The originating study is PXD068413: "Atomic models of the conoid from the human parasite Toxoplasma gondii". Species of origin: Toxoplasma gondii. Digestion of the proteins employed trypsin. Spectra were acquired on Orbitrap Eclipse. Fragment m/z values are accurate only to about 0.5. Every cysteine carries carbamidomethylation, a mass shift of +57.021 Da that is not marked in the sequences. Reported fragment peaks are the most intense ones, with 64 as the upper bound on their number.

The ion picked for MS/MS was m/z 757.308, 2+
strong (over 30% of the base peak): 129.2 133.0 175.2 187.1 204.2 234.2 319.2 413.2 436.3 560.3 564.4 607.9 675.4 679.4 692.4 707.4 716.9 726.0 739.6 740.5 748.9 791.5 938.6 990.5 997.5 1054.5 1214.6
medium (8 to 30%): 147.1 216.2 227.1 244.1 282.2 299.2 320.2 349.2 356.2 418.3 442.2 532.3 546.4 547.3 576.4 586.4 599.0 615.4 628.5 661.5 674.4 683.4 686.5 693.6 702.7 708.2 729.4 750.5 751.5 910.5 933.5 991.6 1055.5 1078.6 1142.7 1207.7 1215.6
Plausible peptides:
1. EGICGSCAM[+15.9949]NVDGK (confidence 99%)
PTMs: oxidation on M9 | Elemental formula: C57H96N18O24S3 | Explained intensity: 31% | Cleavages seen: 12 of 13 | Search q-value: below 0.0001 | From protein: Succinate dehydrogenase [ubiquinone] iron-sulfur subunit, mitochondrial (TGME49_215280, A0A125YH79) | Taxon: Toxoplasma gondii | Measured neutral mass: 1512.601 Da
What each peak is: y1 +K at 147.1 | y2 +G at 204.2 | y3 +D at 319.2 | y4 +V at 418.3 | y5 +N at 532.3 | y6 +M[+15.9949] at 679.4 | y7 +A at 750.5 | y8 +C at 910.5 | y9 +S at 997.5 | y10 +G at 1054.5 | y11 +C at 1214.6 | y11++ at 607.9 | b2 +EG at 187.1 | y1-H2O at 129.2 | y6-H2O at 661.5 | b3-H2O at 282.2 | b4-H2O at 442.2 | b6-H2O at 586.4 | y7 13C at 751.5 | y10 13C at 1055.5 | y11 13C at 1215.6